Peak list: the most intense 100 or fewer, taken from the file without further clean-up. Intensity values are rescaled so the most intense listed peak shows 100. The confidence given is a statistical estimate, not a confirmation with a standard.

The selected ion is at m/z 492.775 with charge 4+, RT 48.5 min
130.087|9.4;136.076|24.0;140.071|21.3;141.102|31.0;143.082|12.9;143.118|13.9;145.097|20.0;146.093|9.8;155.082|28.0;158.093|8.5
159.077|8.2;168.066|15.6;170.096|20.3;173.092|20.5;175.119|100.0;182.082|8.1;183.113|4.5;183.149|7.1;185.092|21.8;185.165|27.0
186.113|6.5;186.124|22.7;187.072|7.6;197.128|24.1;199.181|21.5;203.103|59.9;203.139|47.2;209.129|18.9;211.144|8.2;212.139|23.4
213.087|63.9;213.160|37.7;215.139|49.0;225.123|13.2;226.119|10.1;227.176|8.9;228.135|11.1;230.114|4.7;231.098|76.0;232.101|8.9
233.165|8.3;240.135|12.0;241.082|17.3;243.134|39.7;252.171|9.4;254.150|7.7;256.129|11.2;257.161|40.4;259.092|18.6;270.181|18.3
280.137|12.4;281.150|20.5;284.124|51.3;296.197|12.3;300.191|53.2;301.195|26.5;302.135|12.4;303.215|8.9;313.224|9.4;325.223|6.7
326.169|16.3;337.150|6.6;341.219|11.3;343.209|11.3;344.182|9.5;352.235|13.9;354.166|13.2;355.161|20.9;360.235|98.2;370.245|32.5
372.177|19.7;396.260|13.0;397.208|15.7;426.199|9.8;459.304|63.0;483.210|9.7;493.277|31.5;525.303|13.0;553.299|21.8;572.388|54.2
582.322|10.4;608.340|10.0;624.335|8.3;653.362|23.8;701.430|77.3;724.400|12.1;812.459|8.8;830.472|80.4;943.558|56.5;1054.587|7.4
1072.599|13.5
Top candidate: [Carbamidomethyl]-AKLPDAAATELEELVGKR
P(correct): 45%
Other candidates: AK[Carbamidomethyl]LPDAAATELEELVGKR - 20%
The doubt is over which residue is modified.
Peak identities (best match):
- y1-NH3, 158.09
- y1, 175.12
- b2-NH3, 240.14
- b2, 257.16
- internal-LVG, 270.18
- internal-PDA, 284.12
- internal-ATE, 302.14
- y2, 303.22
- internal-LPD, 326.17
- y3-NH3, 343.21
- internal-TEL, 344.18
- b3-H2O, 352.24
- internal-ELE-H2O, 354.17
- internal-PDAA, 355.16
- y3, 360.24
- b3, 370.25
- internal-ELE, 372.18
- internal-LPDA, 397.21
- internal-PDAAA, 426.20
- y4, 459.30
- y5, 572.39
- b5, 582.32
- b6, 653.36
- y6, 701.43
- b7, 724.40
- y7-H2O, 812.46
- y7, 830.47
- y8, 943.56
- y9-H2O, 1054.59
- y9, 1072.60

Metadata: Sample from Equus caballus. The sample: material: synovial fluid; health: healthy; collection: post mortem, abattoir; extract: ProteoMiner low-abundance protein enrichment, on-bead tryptic digest. Enzymatic digestion was performed using trypsin. Acquisition instrument: Q Exactive.